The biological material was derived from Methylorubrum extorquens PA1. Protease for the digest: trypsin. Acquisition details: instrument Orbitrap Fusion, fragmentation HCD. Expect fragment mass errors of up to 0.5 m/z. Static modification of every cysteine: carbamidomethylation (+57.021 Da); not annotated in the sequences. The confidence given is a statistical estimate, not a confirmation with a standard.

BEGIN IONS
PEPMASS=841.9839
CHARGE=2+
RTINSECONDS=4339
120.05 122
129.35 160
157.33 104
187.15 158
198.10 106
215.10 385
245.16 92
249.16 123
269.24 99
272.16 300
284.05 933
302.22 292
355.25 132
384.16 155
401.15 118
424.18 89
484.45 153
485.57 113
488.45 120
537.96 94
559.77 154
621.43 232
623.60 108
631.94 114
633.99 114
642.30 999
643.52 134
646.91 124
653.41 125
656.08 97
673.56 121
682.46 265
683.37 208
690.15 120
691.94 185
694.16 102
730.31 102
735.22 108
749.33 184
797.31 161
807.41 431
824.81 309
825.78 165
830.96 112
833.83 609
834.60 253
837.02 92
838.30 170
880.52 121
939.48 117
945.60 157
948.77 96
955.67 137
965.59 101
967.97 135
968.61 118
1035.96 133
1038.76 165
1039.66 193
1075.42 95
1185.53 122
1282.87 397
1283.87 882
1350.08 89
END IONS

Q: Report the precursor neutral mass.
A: 1681.953 Da, from (m/z − 1.00728) × 2.

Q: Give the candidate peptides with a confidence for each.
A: TISVPFASTAHGLLLR
Assignment confidence: 99%

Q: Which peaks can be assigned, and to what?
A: imm. F (120.05), y1-18 (157.33), a2 (187.15), b2 (215.10), b3 (302.22), b4 or y3 (401.15), y9^2 (484.45), y12^2 or b13^2 (642.30), y14^2 (735.22), y8 (880.52), y10 (1038.76), y12 (1282.87)

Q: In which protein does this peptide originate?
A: Putative aliphatic sulfonates-binding protein (TK0001_2368, A0A2N9AP82), residues 156 to 171 (other genes whose proteins hold it: 2).

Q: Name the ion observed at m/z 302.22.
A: Assignment for m/z 302.22: b3, i.e. the first 3 residues (TIS), charge 1+.

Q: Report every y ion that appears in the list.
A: y8, y9, y10, y12 and y14.

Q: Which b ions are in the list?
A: b2 and b3.